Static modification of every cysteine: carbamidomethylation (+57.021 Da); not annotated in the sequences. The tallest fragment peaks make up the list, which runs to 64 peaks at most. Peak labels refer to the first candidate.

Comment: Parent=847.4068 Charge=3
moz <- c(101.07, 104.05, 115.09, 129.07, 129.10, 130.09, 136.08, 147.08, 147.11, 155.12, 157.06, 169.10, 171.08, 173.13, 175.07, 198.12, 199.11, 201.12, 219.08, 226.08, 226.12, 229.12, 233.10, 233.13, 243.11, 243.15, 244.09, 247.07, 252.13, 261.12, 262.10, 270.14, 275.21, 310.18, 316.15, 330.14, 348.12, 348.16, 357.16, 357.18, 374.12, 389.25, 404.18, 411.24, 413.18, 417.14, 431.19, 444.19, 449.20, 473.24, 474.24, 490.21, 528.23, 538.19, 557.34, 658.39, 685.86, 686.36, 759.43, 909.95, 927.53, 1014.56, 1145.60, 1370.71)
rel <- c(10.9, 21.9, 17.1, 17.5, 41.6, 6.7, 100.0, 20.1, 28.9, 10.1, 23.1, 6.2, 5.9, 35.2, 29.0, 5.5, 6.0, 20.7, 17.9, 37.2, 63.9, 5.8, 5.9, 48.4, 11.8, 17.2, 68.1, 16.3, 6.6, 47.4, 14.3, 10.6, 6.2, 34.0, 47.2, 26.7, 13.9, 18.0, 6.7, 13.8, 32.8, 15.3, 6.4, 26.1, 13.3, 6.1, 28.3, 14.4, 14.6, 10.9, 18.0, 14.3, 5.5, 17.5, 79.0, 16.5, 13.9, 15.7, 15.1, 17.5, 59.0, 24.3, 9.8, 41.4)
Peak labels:
y1 +K: 147.11
y2 +K: 275.21
y3 +N: 389.25
y5 +PA: 557.34
y6 +T: 658.39
y7 +T: 759.43
y9 +PA: 927.53
y10 +S: 1014.56
y11 +M: 1145.60
y13 +PQ: 1370.71
y13++: 685.86
y17++: 909.95
b2 +SS: 175.07
b3 +S: 262.10
b5 +LD: 490.21
y1-H2O: 129.10
y1-NH3: 130.09
b2-H2O: 157.06
b3-H2O: 244.09
b4-H2O: 357.18
a2: 147.08
int. PA: 169.10
int. SL-CO: 173.13
int. PQ-CO: 198.12
int. TP: 199.11
int. SL: 201.12
int. MS: 219.08
int. PQ: 226.12
int. LD: 229.12
int. MT: 233.10
int. PY-CO: 233.13
int. NK: 243.15
int. DM: 247.07
int. PAT-H2O: 252.13
int. PY: 261.12
int. PAT: 270.14
int. SLD: 316.15
int. PYS-H2O: 330.14
int. DMT: 348.12
int. PYS: 348.16
int. PQM: 357.16
int. PANK: 411.24
int. PQMS: 444.19
int. TPYS: 449.20
Imm-Q: 101.07
Imm-M: 104.05
Imm-Y: 136.08
y13++ isotope: 686.36
Best candidate: SSSLDMTPYSTPQMSPATTPANKK
Match probability: 0.99
Not ruled out: none
Modifications: none
Theoretical neutral mass: 2539.1934 Da
Mass error: +2.0 ppm
Bond coverage: 14 of 23
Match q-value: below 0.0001
Protein: GTPase-activating protein and VPS9 domain-containing protein 1 (Gapvd1, Q6PAR5)
Residues: 452-475
Protein's organism: Mus musculus

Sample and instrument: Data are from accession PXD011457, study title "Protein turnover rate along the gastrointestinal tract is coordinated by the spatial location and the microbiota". In terms of species, the sample is from Mus musculus. Proteins were digested with trypsin. Fragmentation used: HCD.